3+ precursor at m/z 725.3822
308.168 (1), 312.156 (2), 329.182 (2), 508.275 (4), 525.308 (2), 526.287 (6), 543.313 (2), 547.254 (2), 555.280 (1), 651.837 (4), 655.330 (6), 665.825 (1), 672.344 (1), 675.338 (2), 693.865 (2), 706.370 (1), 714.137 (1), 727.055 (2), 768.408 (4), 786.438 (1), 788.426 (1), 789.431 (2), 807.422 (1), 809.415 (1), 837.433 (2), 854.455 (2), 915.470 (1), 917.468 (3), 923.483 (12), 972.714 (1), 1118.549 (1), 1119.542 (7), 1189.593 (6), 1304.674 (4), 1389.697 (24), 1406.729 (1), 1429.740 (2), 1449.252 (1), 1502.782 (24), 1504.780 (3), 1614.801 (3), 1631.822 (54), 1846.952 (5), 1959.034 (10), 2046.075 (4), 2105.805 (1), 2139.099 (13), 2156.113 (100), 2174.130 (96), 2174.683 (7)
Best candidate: QSLK(+86.04)ELSLASNELKDEGAR [probable, 90%]
Chemical formula: C91H156N26O35; Error: +1.0 ppm; Bond coverage: 12 of 18; Protein's organism: Mus musculus; Measured neutral mass: 2173.125 Da; Order taken from the database: S10-N11, K14-R19
What each peak is: {"y6": 675.34, "y7 +L": 788.43, "y8 +E": 917.47, "y10 +SN": 1118.55, "y11 +A": 1189.59, "y12++ +L": 651.84, "y13 +S": 1389.70, "y14 +L": 1502.78, "y15 +E": 1631.82, "y16++ +K(+86.04)": 923.48, "y17 +L": 1959.03, "y18 +S": 2046.08, "b3 +QSL": 329.18, "b4 +K(+86.04)": 543.31, "b12++": 693.87, "y15-NH3": 1614.80, "b3-NH3": 312.16, "b4-H2O": 525.31, "b4-NH3": 526.29, "b5-NH3": 655.33, "b6-NH3": 768.41, "b7-H2O": 854.46, "precursor": 2174.13}

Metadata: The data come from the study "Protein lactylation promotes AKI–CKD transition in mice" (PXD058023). Species sampled: Mus musculus. The study asks whether protein lactylation drives the transition from acute kidney injury to chronic kidney disease in mice. Severe and moderate ischemic AKI models (35 or 25 min bilateral renal ischemia) were compared, and the lactylome of kidney tissue was profiled over time after injury. The sample: material: kidney. For digestion, trypsin was used. MS used: timsTOF Pro. These are deconvoluted peaks, so an ion of higher charge, the precursor included, can appear at its 1+ m/z.